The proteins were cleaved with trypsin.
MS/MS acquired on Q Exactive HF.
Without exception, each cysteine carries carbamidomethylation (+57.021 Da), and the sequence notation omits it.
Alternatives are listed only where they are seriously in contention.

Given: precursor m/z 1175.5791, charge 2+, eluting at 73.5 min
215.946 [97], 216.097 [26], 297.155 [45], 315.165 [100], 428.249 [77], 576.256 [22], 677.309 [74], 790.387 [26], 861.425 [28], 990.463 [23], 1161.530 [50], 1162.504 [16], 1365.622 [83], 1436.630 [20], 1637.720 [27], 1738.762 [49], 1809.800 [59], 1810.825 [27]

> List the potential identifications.
NTVIIATSNAGFGNEALTGQEDK (99%)

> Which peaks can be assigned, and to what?
576.26 (y5), 677.31 (y6 +T), 790.39 (y7 +L), 861.43 (y8 +A), 990.46 (y9 +E), 1161.53 (y11 +GN), 1365.62 (y13 +GF), 1436.63 (y14 +A), 1637.72 (y16 +SN), 1738.76 (y17 +T), 1809.80 (y18 +A), 216.10 (b2 +NT), 315.17 (b3 +V), 428.25 (b4 +I), 297.16 (b3-H2O)

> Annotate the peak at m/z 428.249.
Peak at m/z 428.249, assigned b4: the first 4 residues (NTVI), charge 1+.

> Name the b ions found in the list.
b2, b3 and b4.

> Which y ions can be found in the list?
y5, y6, y7, y8, y9, y11, y13, y14, y16, y17 and y18.

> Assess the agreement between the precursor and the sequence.
Compared with the calculated m/z (1175.5797), the error amounts to -0.5 ppm.